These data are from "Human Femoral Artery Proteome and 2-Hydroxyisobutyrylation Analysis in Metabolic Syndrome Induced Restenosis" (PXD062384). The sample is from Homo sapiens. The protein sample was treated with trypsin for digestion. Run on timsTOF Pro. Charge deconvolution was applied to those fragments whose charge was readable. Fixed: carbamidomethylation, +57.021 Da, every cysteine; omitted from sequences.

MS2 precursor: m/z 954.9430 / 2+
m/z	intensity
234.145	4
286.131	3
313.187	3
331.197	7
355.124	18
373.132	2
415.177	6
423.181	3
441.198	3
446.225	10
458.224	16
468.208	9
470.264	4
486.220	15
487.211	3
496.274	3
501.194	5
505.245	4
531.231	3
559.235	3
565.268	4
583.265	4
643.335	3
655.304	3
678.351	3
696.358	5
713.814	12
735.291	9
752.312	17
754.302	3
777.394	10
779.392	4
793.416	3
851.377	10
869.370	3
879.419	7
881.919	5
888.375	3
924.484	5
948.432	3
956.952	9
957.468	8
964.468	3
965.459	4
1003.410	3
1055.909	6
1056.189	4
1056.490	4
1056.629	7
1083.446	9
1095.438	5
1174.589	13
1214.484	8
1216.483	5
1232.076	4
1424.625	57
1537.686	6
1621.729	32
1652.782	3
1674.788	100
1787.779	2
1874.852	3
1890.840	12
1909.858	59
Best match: FSPN(deam)SSNPIIVSCGWDK (45%); or FSPNSSN(deam)PIIVSCGWDK (25%); or none of these (30%)
Same sequence; the site is what is uncertain.
Measured neutral mass: 1907.871 Da
Fragment assignments (best match): {"int PN(deam)SSN": 501.19, "y4": 505.25, "b7": 735.29, "y6": 752.31, "y7": 851.38, "y8": 964.47, "y10": 1174.59, "y15": 1674.79}